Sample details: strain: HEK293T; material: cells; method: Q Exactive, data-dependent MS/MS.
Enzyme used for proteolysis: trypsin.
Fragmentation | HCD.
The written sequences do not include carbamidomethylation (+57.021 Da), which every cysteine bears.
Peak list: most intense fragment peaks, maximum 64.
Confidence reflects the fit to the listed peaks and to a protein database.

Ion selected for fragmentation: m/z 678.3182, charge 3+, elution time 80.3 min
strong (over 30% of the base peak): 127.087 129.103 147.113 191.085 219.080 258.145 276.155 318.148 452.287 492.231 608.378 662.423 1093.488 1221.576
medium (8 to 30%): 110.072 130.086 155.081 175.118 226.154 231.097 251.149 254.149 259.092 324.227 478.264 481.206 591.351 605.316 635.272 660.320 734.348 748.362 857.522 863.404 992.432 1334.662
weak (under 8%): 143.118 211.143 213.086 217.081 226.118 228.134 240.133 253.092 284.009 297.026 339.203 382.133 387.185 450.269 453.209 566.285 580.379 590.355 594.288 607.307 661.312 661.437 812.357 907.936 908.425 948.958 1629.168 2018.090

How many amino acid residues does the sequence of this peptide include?
17 residues long.

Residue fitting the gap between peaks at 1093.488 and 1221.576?
That is a gap of 128.088, so it matches lysine (K) (residue mass 128.095).

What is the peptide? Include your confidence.
M(+15.99)AVEDHLKTEEELSEEK [99%]

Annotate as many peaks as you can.
191.085 a2, 219.080 b2, 129.103 y1-H2O, 1093.488 y9, 276.155 y2, 318.148 b3, 147.113 y1, 492.231 y4, 258.145 y2-H2O, 1221.576 y10, 605.316 y5, 863.404 y7, 110.072 H immonium, 254.149 b3-CH4SO, 251.149 internal-HL, 130.086 y1-NH3, 992.432 y8, 155.081 b2-CH4SO, 734.348 y6, 1334.662 y11, 748.362 b7-CH4SO, 259.092 internal-EE, 481.206 internal-VEDH, 231.097 internal-TE, 382.133 internal-EDH, 387.185 y3-H2O, 217.081 internal-SE, 907.936 y15++, 812.357 b7, 253.092 internal-DH, 213.086 internal-TE-H2O

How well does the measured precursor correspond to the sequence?
Calculated m/z 678.3175 implies an error of +1.0 ppm.

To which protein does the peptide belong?
[F-actin]-monooxygenase MICAL3 (MICAL3, Q7RTP6), residues 1938 to 1954.

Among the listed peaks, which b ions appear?
b2, b3 and b7.